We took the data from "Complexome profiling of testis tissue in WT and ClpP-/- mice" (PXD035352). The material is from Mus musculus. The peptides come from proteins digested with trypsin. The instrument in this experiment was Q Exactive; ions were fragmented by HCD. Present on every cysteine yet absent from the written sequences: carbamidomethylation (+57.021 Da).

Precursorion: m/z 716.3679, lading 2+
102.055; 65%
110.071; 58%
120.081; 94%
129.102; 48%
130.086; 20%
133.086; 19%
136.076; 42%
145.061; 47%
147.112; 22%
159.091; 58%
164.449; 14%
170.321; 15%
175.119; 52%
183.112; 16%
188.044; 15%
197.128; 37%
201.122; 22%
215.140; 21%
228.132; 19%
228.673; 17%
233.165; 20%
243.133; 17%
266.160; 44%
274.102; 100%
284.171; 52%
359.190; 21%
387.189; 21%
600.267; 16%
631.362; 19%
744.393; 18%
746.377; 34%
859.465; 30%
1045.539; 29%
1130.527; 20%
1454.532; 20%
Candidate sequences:
  SGELWLDAYLHK - almost certain
Molecular formula: C67H98N16O19; Precursor error: +1.3 ppm; Share of listed intensity explained: 64%; Cleavages seen: 8 of 11; Organism: Mus musculus; Neutral mass: 1430.721 Da
What each peak is: [(147.112, "y1"), (284.171, "y2"), (631.362, "y5"), (746.377, "y6"), (859.465, "y7"), (1045.539, "y8"), (145.061, "b2"), (274.102, "b3"), (387.189, "b4"), (129.102, "y1-18"), (130.086, "y1-17"), (266.160, "y2-18"), (359.190, "a4"), (215.140, "int(EL-28)"), (243.133, "int(EL)"), (102.055, "Imm-E"), (110.071, "Imm-H"), (136.076, "Imm-Y"), (159.091, "Imm-W")]